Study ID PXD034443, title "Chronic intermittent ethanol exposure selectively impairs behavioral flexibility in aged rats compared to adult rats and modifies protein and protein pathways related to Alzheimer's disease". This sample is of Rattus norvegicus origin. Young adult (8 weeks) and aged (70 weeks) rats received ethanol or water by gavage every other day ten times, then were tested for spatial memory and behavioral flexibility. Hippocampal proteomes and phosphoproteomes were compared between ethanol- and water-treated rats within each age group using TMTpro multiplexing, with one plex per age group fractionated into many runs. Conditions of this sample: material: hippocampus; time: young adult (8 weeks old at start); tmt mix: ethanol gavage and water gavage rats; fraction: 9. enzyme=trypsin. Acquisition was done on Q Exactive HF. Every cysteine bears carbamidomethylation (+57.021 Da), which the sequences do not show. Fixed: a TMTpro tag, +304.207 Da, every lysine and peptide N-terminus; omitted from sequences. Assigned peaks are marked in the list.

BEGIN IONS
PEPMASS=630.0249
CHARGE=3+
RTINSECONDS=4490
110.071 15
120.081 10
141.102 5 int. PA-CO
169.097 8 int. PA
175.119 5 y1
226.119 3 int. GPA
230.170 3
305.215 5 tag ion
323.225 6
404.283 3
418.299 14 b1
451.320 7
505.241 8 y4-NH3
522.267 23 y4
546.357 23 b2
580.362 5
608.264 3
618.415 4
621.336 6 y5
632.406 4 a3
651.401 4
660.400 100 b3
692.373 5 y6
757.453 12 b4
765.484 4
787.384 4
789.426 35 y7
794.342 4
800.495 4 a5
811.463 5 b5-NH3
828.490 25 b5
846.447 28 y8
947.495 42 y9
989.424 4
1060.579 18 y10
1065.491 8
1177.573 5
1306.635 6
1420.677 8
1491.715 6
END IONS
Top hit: LQNPAITGPAVPYSR (almost certain)
Chemical formula: C79[13C]7H139N21[15N]2O24; Monoisotopic mass: 1887.0539 Da; Matched intensity: 77%; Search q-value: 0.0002; Source protein: HECT-type E3 ubiquitin transferase (Nedd4l, A0A0G2JUY1); Location: 827-841; Taxon: Rattus norvegicus